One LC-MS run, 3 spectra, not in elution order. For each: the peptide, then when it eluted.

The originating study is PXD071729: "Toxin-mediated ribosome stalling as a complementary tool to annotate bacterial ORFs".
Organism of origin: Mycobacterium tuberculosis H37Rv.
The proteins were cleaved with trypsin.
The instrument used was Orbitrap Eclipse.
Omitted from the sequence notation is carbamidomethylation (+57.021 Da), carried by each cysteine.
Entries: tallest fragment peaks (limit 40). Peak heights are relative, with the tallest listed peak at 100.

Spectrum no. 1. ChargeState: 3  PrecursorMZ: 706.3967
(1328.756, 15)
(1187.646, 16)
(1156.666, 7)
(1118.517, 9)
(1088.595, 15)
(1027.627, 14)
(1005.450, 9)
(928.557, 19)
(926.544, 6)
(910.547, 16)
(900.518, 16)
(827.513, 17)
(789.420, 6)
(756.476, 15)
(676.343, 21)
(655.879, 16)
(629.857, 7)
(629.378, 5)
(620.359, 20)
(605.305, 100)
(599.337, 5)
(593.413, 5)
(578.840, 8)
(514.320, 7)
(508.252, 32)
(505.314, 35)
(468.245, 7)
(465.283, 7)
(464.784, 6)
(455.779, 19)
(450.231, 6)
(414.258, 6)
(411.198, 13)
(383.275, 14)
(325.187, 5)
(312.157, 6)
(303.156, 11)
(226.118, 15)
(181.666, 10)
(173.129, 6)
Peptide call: RLIPLYATVETALAPPPSAH, near certain, 99%
What each peak is: 303.156 = y6++, 383.275 = b3, 411.198 = y4, 414.258 = b7++, 450.231 = PPPSA internal, 455.779 = b8-H2O++, 464.784 = b8++, 465.283 = b8++ isotope, 505.314 = b9-H2O++, 508.252 = y5, 514.320 = b9++, 578.840 = b10++, 593.413 = b5, 605.305 = y6, 620.359 = b11-H2O++, 655.879 = b12-H2O++, 676.343 = y7, 756.476 = b6, 789.420 = y8, 827.513 = b7, 910.547 = b8-H2O, 928.557 = b8, 1027.627 = b9, 1156.666 = b10, 1328.756 = b12
RT: 102.6 min

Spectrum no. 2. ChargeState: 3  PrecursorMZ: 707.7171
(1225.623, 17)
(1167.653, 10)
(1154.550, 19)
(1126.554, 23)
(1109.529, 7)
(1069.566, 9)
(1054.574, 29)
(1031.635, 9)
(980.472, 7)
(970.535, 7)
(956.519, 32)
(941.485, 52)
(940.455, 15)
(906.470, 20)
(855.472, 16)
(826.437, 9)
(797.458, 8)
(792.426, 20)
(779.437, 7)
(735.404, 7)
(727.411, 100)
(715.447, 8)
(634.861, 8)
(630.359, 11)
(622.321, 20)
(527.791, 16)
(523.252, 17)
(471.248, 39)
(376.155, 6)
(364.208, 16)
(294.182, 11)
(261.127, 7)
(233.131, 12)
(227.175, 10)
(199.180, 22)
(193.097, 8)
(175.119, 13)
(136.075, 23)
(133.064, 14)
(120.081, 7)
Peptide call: LLGALNNTVVGYNGLVNDFK, near certain, 99%
What each peak is: 120.081 = immonium F, 136.075 = immonium Y, 199.180 = a2, 227.175 = b2, 294.182 = y2, 523.252 = y4, 622.321 = y5, 735.404 = y6, 779.437 = b8-H2O, 792.426 = y7, 797.458 = b8, 906.470 = y8, 1109.529 = y10-NH3, 1126.554 = y10, 1225.623 = y11
RT: 104.6 min

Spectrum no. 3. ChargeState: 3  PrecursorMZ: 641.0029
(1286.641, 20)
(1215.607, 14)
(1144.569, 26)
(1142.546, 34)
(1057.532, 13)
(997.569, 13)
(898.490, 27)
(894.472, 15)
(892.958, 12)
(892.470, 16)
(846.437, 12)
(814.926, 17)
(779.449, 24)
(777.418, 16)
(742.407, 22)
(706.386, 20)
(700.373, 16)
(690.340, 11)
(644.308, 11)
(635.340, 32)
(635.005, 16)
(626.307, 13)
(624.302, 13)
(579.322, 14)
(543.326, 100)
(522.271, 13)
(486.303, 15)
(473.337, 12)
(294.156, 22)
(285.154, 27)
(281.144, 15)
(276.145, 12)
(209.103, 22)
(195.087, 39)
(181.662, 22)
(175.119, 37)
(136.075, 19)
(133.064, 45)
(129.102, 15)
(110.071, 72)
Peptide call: HGVVELAASYDHVGPITR, near certain, 99%
What each peak is: 110.071 = immonium H, 136.075 = immonium Y, 175.119 = y1, 195.087 = b2, 276.145 = b3-H2O, 294.156 = b3, 486.303 = y4, 522.271 = b5, 543.326 = y5, 635.005 = precursor-H2O+++, 635.340 = b6, 700.373 = y13++, 706.386 = b7, 777.418 = b8, 779.449 = y7, 846.437 = b9-H2O, 892.470 = y17++, 894.472 = y8, 1057.532 = y9, 1142.546 = b11, 1144.569 = y10, 1215.607 = y11, 1286.641 = y12
RT: 74.8 min